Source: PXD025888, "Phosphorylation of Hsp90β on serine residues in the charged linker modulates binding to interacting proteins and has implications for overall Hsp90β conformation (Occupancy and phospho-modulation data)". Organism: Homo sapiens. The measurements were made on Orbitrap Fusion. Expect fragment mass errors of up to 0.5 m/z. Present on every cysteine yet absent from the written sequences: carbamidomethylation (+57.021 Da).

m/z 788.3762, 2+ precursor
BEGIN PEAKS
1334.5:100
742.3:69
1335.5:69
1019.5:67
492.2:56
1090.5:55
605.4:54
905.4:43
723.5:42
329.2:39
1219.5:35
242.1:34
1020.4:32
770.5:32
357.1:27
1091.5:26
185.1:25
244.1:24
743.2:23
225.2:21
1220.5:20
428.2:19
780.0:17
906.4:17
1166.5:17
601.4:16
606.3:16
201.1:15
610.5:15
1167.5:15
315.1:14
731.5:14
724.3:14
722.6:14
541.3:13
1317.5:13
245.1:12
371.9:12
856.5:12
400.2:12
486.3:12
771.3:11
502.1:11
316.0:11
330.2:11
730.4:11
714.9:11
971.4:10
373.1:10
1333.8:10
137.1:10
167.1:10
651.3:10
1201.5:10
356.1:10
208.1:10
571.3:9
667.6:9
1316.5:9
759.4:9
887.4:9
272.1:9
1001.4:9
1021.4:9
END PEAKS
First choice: LQDEANYHLYGSR(+10.01)
Posterior probability: 0.99
PTMs: a heavy SILAC label on R13
Molecular formula: C62[13C]6H100N16[15N]4O23
Error: +1.6 ppm
Matched intensity: 65%
Cleavages seen: 10 of 12
Protein: Receptor-interacting serine/threonine-protein kinase 1 (RIPK1, Q13546)
Residues: 378-390
Taxon: Homo sapiens
Explained peaks: y11 = 1334.5, y6 = 742.3, y11 13C = 1335.5, y8 = 1019.5, y4 = 492.2, y9 = 1090.5, y5 = 605.4, y7 = 905.4, y3 or a3 = 329.2, y10 = 1219.5, b2 = 242.1, y8 13C = 1020.4, b3 = 357.1, y9 13C = 1091.5, y1 = 185.1, y6 13C = 743.2, b2-NH3 = 225.2, y10 13C = 1220.5, y7 13C = 906.4, y5 13C = 606.3, y10^2 = 610.5, y6^2 = 371.9, b4 = 486.3, b8 = 971.4, y1-H2O = 167.1, y10-H2O = 1201.5, y7-H2O = 887.4, y2 = 272.1